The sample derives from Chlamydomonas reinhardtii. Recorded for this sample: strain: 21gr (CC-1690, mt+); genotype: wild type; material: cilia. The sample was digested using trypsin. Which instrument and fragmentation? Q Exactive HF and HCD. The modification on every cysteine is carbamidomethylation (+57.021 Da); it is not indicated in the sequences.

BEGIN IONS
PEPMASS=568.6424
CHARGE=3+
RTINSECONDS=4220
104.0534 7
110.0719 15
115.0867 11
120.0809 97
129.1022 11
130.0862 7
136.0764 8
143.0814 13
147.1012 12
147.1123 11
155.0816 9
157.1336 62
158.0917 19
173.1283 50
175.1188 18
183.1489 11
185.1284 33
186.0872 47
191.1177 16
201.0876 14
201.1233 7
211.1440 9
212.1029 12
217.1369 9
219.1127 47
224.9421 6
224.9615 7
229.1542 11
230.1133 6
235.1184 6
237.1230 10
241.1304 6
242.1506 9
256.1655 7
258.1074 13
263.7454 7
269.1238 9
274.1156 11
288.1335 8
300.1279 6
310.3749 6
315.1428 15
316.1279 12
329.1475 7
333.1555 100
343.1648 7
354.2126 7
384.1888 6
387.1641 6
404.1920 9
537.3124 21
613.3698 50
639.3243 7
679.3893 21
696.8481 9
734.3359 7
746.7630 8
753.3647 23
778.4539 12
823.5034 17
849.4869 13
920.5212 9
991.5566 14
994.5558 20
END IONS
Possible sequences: {"AIAEADAAAAAVAAPHGVK": "99%"}
Formula: C74H122N22O24
Theoretical neutral mass: 1702.9002 Da
Precursor mass error: +3.0 ppm
Protein: Nephrocystin 3-like N-terminal domain-containing protein (CHLRE_12g512750v5, A0A2K3D2H6)
Position in protein: 780-798
Organism: Chlamydomonas reinhardtii
Observed mass: 1702.905 Da
Residues whose order the peaks leave open: A1-I2, E4-A8, P15-V18
Labelled peaks: 157.1336 is a2; 185.1284 is b2; 679.3893 is y7; 537.3124 is y5; 110.0719 is imm H; 991.5566 is y11; 849.4869 is y9; 258.1074 is internal-ADA; 778.4539 is y8; 229.1542 is y2-NH3; 129.1022 is y1-H2O; 147.1123 is y1; 920.5212 is y10; 242.1506 is internal-AAV; 130.0862 is y1-NH3; 256.1655 is b3